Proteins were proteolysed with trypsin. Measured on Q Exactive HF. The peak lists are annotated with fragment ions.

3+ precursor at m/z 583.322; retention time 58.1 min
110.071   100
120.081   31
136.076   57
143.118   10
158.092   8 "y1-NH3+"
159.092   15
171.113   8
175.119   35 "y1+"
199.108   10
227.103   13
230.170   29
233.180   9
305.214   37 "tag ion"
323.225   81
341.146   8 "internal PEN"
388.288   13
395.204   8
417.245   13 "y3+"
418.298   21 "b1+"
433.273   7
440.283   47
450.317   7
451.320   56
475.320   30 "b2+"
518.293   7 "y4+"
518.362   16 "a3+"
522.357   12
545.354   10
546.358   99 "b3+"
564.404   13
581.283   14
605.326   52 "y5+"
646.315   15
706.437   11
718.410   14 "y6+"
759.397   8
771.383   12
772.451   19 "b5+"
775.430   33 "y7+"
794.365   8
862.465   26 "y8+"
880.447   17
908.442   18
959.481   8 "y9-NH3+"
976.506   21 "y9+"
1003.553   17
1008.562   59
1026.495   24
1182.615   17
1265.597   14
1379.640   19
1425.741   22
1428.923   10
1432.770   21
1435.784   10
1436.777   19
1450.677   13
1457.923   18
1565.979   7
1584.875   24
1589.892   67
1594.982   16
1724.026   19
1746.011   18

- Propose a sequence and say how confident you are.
  [+304.2071]-LGAPENSGISTLER
Conf.: near certain

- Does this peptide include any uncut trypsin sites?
  The peptide contains none.